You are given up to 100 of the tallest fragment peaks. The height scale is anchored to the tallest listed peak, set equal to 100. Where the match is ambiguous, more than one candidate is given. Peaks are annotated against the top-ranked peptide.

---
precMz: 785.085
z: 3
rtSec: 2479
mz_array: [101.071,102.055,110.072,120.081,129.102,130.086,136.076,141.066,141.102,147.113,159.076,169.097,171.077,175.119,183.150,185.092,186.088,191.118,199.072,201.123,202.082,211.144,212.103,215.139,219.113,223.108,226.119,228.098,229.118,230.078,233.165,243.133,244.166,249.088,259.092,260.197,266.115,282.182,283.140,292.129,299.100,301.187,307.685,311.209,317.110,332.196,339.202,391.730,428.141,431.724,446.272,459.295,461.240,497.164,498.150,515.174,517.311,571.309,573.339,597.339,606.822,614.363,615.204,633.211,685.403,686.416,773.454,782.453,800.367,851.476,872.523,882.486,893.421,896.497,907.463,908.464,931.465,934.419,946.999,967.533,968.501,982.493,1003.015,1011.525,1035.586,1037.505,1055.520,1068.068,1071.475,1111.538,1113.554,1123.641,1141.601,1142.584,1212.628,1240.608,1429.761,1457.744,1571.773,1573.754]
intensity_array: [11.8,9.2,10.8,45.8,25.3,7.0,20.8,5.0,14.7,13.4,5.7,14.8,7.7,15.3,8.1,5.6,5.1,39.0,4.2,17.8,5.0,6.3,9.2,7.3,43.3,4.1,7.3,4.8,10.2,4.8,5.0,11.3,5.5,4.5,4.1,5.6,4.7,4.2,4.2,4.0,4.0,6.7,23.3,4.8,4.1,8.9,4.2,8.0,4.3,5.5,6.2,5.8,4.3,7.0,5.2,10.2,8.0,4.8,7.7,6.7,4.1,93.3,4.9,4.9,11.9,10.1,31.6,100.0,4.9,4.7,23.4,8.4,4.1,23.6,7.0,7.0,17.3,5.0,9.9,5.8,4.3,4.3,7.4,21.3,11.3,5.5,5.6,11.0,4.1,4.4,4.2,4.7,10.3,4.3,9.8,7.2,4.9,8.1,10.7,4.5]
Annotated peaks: 102.055 (immonium E); 120.081 (immonium F); 141.066 (internal-AS-H2O); 141.102 (internal-PA-CO); 159.076 (internal-AS); 169.097 (internal-PA); 175.119 (y1); 183.150 (internal-PI-CO); 186.088 (internal-NA); 191.118 (a2); 211.144 (internal-PI); 212.103 (internal-NP); 215.139 (internal-IT); 219.113 (b2); 226.119 (internal-PAG); 243.133 (internal-IE); 259.092 (internal-EE); 282.182 (internal-PIA); 283.140 (internal-ANP); 307.685 (y6^2+); 332.196 (b3); 339.202 (internal-PAGI); 391.730 (y8^2+); 446.272 (y4); 461.240 (b4); 517.311 (y5); 571.309 (b10^2+); 597.339 (y6-NH3); 606.822 (b11^2+); 614.363 (y6); 685.403 (y7); 782.453 (y8); 882.486 (y18^2+); 896.497 (y9); 931.465 (b8); 946.999 (y19^2+); 967.533 (y10); 1003.015 (y20-NH3^2+); 1011.525 (y20^2+); 1068.068 (y21^2+); 1141.601 (b10); 1212.628 (b11); 1457.744 (b14); 1571.773 (b15)
ID: AFIEENARPIASSANPAPAGITR (confidence 99%)
Mods: none
Theoretical neutral mass: 2352.2186 Da
Share of listed intensity explained: 62%
Bonds covered: 15 of 22
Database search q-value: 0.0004
Protein match: Kank, isoform D (Kank, A8DYE0)
Residues: 55-77
Taxon: Drosophila melanogaster
Residues the ladder does not order: A1-F2, N6-R8, P9-I10, G20-T22

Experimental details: The sample derives from Drosophila melanogaster. Experimental condition: strain: w1118; material: ovary; genotype: wild type (control); time: 3-5 days old; treatment: Nxf3 immunoprecipitation; extract: anti-Nxf3 immunoprecipitate, on-bead trypsin digest. The peptides come from proteins digested with trypsin. For these measurements the instrument was Q Exactive HF and fragmentation was done by HCD.